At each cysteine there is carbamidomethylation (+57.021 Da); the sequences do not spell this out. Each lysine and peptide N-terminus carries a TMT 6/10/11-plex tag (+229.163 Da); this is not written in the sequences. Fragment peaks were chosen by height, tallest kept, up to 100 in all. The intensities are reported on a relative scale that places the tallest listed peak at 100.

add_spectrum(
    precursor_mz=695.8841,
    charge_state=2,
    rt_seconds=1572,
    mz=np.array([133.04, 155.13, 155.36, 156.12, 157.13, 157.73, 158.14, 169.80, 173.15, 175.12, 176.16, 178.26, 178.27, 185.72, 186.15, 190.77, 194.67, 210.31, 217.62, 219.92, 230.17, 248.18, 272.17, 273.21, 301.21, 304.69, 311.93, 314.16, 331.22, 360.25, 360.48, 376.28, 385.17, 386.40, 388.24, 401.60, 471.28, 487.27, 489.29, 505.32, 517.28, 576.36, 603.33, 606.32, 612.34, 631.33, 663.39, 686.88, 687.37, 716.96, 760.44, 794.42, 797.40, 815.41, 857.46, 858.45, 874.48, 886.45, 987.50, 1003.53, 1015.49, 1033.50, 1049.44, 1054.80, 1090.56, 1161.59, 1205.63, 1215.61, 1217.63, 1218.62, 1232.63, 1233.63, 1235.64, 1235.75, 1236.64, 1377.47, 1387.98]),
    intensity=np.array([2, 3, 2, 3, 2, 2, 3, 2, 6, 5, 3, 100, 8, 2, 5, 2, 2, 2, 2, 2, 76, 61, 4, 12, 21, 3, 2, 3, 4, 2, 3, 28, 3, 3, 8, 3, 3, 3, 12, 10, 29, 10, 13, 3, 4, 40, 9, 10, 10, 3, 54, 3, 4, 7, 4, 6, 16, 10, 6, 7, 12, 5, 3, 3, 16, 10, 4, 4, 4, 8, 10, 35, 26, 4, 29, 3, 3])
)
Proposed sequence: ASENPSAEK - firm, 99%
Mods: only the fixed ones
Elemental formula: C53[13C]8H101N13[15N]2O21
Theoretical neutral mass: 1389.7506 Da
Mass error: +2.2 ppm
Share of listed intensity explained: 51%
Neutral mass: 1389.754 Da
Stretches of unproven order: none
Peak annotations:
230.17 → tag ion
273.21 → a(1)
301.21 → b(1)
360.25 → a(2)
376.28 → y(1)
385.17 → int PSAE
388.24 → b(2)
489.29 → a(3)
505.32 → y(2)
517.28 → b(3)
576.36 → y(3)
603.33 → a(4)
631.33 → b(4)
663.39 → y(4)
686.88 → precursor-H2O++
687.37 → precursor-NH3++
760.44 → y(5)
797.40 → b(6)-H2O
815.41 → b(6)
857.46 → y(6)-NH3
858.45 → a(7)
874.48 → y(6)
886.45 → b(7)
987.50 → a(8)
1003.53 → y(7)
1015.49 → b(8)
1090.56 → y(8)

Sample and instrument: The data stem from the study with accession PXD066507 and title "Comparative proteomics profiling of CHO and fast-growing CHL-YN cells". The biological source of the sample is Cricetulus griseus. Conditions of this sample: tmt channels: CHO-K1-IgG cells, CHL-YN-IgG cells, lung tissue (triplicates); fraction: 24. Digestion: trypsin. Instrument: Orbitrap Fusion Lumos (fragmentation by HCD).